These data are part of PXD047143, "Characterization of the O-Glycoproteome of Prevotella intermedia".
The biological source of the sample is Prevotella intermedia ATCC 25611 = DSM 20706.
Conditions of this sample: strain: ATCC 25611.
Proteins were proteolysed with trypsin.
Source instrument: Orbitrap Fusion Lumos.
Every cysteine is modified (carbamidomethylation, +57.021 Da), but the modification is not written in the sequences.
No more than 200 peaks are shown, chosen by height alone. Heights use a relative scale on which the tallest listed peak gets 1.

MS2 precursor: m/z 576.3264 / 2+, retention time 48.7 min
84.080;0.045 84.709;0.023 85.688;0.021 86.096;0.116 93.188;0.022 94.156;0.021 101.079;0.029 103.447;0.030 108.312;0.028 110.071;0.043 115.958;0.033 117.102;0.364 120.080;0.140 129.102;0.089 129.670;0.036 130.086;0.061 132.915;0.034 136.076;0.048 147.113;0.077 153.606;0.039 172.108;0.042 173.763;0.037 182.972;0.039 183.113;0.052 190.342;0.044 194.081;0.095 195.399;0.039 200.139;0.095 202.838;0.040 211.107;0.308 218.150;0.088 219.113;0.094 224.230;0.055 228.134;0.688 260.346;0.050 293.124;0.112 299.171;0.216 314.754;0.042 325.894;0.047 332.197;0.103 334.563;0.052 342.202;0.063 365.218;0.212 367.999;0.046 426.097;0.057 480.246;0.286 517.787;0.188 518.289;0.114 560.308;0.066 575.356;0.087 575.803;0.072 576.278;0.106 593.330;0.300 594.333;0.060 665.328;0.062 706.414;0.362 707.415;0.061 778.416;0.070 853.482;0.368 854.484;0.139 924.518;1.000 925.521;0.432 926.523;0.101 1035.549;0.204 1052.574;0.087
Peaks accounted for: imm(K-NH3) (84.080), imm(L/I) (86.096), imm(F) (120.080), y1-H2O (129.102), y1-NH3 (130.086), y1 (147.113), a2 (200.139), b2-NH3 (211.107), y2 (218.150), int AF (219.113), b2 (228.134), b3 (299.171), int AFL (332.197), int LLD (342.202), y3 (365.218), y4 (480.246), y9-H2O 2+ (517.787), y9-H2O 2+ M+1 (518.289), y5 (593.330), y5 M+1 (594.333), y6 (706.414), y6 M+1 (707.415), y7 (853.482), y7 M+1 (854.484), y8 (924.518), y8 M+1 (925.521), y8 M+2 (926.523), y9-NH3 (1035.549), y9 (1052.574)
Peptide: VQAFLLDFAK [near certain]
Modified residues: none; Calculated monoisotopic mass: 1150.6386 Da; Error: -0.3 ppm; Explained intensity: 75%; Bonds covered: 9 of 9; Stretches of unproven order: none